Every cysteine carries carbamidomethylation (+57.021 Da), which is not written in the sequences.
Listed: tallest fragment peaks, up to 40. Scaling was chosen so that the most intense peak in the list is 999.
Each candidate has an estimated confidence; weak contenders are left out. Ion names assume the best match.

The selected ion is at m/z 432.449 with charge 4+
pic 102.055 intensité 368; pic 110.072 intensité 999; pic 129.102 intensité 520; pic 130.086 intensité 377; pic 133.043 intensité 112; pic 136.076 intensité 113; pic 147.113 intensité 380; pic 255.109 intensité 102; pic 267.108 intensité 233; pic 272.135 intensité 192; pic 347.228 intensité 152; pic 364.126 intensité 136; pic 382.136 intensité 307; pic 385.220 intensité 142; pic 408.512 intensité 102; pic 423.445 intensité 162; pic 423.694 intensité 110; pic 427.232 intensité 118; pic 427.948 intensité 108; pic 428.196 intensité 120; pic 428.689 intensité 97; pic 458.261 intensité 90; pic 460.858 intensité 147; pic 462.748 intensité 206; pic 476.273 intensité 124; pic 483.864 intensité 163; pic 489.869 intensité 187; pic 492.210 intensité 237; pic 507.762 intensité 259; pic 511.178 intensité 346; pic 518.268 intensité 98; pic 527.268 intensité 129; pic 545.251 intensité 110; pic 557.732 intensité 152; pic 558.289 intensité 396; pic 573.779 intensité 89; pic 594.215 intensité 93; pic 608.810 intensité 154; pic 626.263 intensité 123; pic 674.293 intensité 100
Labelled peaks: 147.113 = y1 +K, 347.228 = y3 +SL, 476.273 = y4 +E, 507.762 = y8++, 558.289 = y9++ +T, 608.810 = y10++ +T, 267.108 = b2 +HE, 382.136 = b3 +D, 511.178 = b4 +E, 492.210 = b8++, 557.732 = b9++ +M, 626.263 = b10++ +H, 460.858 = b11+++ +E, 489.869 = b12+++ +S, 129.102 = y1-H2O, 130.086 = y1-NH3, 458.261 = y4-H2O, 364.126 = b3-H2O, 594.215 = b5-H2O, 427.948 = parent-H2O++++, 428.196 = parent-NH3++++, 102.055 = imm E, 110.072 = imm H
Hits:
1. HEDETTNRMHESLK [high, 99%]
Modifications: none
Chemical formula: C69H111N23O27S
Calculated monoisotopic mass: 1725.7740 Da
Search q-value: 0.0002
Protein match: Isoform Alpha-2 of Guanine nucleotide-binding protein G(o) subunit alpha (GNAO1, P09471-2)
Location: 236-249
Taxon: Homo sapiens
Cleavage: one end was not made by the enzyme
Residues the ladder does not order: H1-E2, N7-R8

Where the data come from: The material is from Homo sapiens. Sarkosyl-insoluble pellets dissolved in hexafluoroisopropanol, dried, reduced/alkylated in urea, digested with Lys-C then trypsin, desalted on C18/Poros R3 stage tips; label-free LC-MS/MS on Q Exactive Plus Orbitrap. Digestion of the proteins employed trypsin. The data were collected using HCD fragmentation.